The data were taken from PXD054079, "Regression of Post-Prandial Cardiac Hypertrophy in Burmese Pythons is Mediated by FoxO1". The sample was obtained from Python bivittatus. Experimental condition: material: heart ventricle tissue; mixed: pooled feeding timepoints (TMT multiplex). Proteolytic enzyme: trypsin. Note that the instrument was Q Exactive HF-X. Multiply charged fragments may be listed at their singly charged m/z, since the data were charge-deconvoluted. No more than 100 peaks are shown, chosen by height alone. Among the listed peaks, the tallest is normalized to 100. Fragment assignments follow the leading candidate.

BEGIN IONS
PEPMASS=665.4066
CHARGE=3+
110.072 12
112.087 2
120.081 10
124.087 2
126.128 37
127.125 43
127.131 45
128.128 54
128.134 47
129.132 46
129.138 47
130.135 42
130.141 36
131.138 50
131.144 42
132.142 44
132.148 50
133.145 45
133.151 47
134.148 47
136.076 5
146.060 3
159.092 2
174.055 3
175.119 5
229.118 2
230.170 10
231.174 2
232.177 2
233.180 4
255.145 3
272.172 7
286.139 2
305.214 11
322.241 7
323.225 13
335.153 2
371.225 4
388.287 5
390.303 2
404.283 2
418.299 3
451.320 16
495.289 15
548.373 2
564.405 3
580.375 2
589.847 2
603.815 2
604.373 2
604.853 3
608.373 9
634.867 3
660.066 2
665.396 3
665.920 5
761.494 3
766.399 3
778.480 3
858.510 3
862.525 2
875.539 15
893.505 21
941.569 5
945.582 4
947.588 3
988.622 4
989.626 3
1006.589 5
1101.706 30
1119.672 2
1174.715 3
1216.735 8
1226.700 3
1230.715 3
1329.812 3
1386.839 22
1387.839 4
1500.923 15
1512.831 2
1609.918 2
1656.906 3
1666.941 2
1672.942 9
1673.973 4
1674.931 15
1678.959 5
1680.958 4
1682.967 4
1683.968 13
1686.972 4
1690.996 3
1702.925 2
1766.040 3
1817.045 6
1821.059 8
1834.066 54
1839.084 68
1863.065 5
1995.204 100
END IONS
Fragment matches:
175.119 y1
272.172 y2
761.494 y4
875.539 y5
988.622 y6
1101.706 y7
1216.735 y8
1329.812 y9
1386.839 y10
495.289 b1
608.373 b2
778.480 b4
893.505 b5
1006.589 b6
1119.672 b7
255.145 y2-NH3
858.510 y5-NH3
580.375 a2
286.139 GLD internal
604.373 NGK(tmtpro) internal
112.087 imm. R-NH3
159.092 imm. W
305.214 whole tag
126.128 reporter ion
127.125 reporter ion
127.131 reporter ion
128.128 reporter ion
128.134 reporter ion
129.132 reporter ion
129.138 reporter ion
130.135 reporter ion
130.141 reporter ion
131.138 reporter ion
131.144 reporter ion
132.142 reporter ion
132.148 reporter ion
133.145 reporter ion
133.151 reporter ion
134.148 reporter ion
989.626 y6 M+1
1387.839 y10 M+1
Potential peptides:
  (tmtpro)-W(kyn)IGLDLINGK(tmtpro)PR	fairly high
Molecular formula: C79[13C]14H154N20[15N]4O23
Theoretical neutral mass: 1993.1970 Da
Mass error: +0.5 ppm
Bonds covered: 10 of 11
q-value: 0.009
Residues the ladder does not order: G9-K10